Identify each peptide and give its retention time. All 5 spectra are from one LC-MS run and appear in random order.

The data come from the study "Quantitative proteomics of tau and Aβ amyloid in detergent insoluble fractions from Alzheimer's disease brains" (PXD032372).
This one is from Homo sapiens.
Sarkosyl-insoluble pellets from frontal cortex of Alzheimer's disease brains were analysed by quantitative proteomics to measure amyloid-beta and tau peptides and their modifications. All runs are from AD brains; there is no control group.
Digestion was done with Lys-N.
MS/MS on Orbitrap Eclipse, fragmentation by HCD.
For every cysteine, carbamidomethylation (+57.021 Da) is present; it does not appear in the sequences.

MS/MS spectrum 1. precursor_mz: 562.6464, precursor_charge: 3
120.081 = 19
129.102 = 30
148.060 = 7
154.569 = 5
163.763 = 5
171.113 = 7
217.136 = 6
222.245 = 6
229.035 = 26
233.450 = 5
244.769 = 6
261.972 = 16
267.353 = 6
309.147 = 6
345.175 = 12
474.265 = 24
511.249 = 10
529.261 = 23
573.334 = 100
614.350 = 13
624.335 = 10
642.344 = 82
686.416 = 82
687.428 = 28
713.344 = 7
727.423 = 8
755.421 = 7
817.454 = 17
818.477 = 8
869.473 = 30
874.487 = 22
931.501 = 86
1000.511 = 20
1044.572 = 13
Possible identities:
1) KTDPSILGGMIVRIGE, 99%
Peaks accounted for: 148.060 is y1, 171.113 is int. LG, 345.175 is b3, 474.265 is y4, 511.249 is b5-H2O, 529.261 is b5, 573.334 is y5, 614.350 is a6, 624.335 is b6-H2O, 642.344 is b6, 686.416 is y6, 755.421 is b7, 817.454 is y7, 869.473 is b9, 874.487 is y8, 931.501 is y9, 1000.511 is b10, 1044.572 is y10
Eluted at 87.1 min

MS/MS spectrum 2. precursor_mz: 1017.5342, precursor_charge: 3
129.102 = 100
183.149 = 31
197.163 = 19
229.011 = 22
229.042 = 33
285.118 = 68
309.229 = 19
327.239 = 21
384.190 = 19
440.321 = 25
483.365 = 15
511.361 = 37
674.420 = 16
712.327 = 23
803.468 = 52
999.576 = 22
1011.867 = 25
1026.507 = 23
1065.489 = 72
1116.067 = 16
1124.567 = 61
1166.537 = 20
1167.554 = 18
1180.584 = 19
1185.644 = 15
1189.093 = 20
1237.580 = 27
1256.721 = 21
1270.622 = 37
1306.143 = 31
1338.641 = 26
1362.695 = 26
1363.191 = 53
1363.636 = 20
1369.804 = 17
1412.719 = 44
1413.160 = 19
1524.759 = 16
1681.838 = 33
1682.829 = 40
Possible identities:
1) KVVLAYEPVWAIGTGKTATPQQAQEVHE, 99%
Peaks accounted for: 285.118 is y2, 309.229 is b3-H2O, 327.239 is b3, 384.190 is y3, 440.321 is b4, 483.365 is a5, 511.361 is b5, 674.420 is b6, 712.327 is y6, 803.468 is b7, 999.576 is b9, 1011.867 is p-NH3+++, 1026.507 is y19++, 1065.489 is y9, 1116.067 is y21-NH3++, 1124.567 is y21++, 1166.537 is y10, 1180.584 is y22-NH3++, 1185.644 is b10, 1189.093 is y22++, 1237.580 is y11, 1256.721 is b11, 1270.622 is y23++, 1306.143 is y24++, 1338.641 is y12, 1362.695 is y25++, 1363.191 is y25++ isotope, 1369.804 is b12, 1681.838 is y16, 1682.829 is y16 isotope
Eluted at 76.0 min

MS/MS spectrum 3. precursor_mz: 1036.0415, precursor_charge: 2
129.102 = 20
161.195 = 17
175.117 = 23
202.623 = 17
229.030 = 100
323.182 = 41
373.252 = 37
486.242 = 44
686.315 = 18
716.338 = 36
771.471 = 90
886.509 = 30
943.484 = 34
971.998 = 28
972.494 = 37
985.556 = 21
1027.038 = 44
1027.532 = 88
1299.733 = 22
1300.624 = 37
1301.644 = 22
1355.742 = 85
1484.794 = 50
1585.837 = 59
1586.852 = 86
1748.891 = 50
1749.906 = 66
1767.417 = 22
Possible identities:
1) KGHYTEGAELVDAVLDVVR, 99%
Peaks accounted for: 175.117 is y1, 323.182 is b3, 373.252 is y3, 486.242 is b4, 716.338 is b6, 771.471 is y7, 886.509 is y8, 943.484 is y17++, 971.998 is y18++, 972.494 is y18++ isotope, 985.556 is y9, 1027.038 is p-H2O++, 1027.532 is p-NH3++, 1300.624 is b12, 1355.742 is y13, 1484.794 is y14, 1585.837 is y15, 1586.852 is y15 isotope, 1748.891 is y16, 1749.906 is y16 isotope
Eluted at 93.6 min

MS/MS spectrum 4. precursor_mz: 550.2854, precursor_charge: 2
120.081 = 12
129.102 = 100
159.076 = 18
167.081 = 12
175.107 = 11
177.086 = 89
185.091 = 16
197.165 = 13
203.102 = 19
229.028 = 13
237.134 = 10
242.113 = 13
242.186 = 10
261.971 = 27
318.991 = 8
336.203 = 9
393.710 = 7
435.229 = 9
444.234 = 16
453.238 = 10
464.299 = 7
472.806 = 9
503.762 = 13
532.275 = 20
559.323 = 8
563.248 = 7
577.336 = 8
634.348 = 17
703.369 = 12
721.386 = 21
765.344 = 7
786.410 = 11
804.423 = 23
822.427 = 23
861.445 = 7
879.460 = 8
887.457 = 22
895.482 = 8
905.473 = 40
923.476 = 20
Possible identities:
1) KISFTGSTTTG, 99%
Peaks accounted for: 120.081 is F immonium, 159.076 is y2-H2O, 175.107 is int. TT-CO, 177.086 is y2, 185.091 is int. TT-H2O, 203.102 is int. TT, 242.186 is b2, 453.238 is b9-H2O++, 503.762 is b10-H2O++, 559.323 is b5-H2O, 577.336 is b5, 634.348 is b6, 703.369 is b7-H2O, 721.386 is b7, 804.423 is b8-H2O, 822.427 is b8, 895.482 is a9, 905.473 is b9-H2O, 923.476 is b9
Eluted at 37.6 min

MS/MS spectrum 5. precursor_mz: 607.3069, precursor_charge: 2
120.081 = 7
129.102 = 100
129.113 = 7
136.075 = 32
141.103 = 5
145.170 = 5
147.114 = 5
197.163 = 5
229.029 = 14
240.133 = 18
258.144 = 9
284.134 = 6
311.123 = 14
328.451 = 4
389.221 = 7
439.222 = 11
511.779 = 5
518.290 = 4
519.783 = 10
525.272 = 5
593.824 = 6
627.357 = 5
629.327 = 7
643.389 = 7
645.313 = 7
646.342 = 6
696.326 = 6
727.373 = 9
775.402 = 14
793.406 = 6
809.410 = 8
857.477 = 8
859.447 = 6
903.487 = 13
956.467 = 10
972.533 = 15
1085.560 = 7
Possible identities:
1) KEFLQEKYE, 99%
Peaks accounted for: 120.081 is F immonium, 136.075 is Y immonium, 240.133 is b2-H2O, 258.144 is b2, 311.123 is y2, 439.222 is y3, 518.290 is b4, 525.272 is b8-NH3++, 629.327 is b5-NH3, 696.326 is y5, 775.402 is b6, 809.410 is y6, 903.487 is b7, 956.467 is y7
Eluted at 34.9 min